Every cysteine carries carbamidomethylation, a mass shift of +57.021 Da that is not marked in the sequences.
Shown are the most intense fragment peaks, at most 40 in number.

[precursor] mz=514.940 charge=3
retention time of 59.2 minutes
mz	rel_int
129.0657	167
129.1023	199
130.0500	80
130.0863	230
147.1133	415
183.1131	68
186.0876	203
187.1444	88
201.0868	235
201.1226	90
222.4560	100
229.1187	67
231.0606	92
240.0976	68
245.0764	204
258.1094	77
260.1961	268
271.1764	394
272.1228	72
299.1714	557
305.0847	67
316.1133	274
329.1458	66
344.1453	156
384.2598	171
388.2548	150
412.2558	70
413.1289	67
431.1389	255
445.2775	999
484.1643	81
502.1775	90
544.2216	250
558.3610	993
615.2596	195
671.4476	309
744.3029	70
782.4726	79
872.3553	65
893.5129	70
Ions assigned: 147.1133 -> y1 +K, 260.1961 -> y2 +I, 388.2548 -> y4 +GA, 445.2775 -> y5 +G, 558.3610 -> y6 +L, 671.4476 -> y7 +L, 229.1187 -> b2 +LD, 344.1453 -> b3 +D, 544.2216 -> b5 +EA, 615.2596 -> b6 +A, 744.3029 -> b7 +E, 872.3553 -> b8 +Q, 129.1023 -> y1-18, 130.0863 -> y1-17, 782.4726 -> y8-17, 201.1226 -> a2, 129.0657 -> int GA, 186.0876 -> int GGA, 201.0868 -> int EA, 231.0606 -> int DD, 240.0976 -> int EQ-18, 245.0764 -> int DE, 258.1094 -> int EQ, 272.1228 -> int EAA, 299.1714 -> int LGGA, 316.1133 -> int DEA, 329.1458 -> int AEQ, 412.2558 -> int QLLG, 431.1389 -> int DDEA
Proposed peptides: {"LDDEAAEQLLGGAIK": "99%"}
Modifications: none; Molecular formula: C66H111N17O25; Backbone bonds with an ion: 11 of 14; Protein: 3'(2'),5'-bisphosphate nucleotidase (SMACR_00652, A0A8S8ZY43); Precursor neutral mass: 1541.798 Da

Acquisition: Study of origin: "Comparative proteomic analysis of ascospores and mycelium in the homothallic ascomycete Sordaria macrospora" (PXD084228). Biological source: Sordaria macrospora. Protease: trypsin. Recorded with HCD fragmentation (instrument: Q Exactive HF).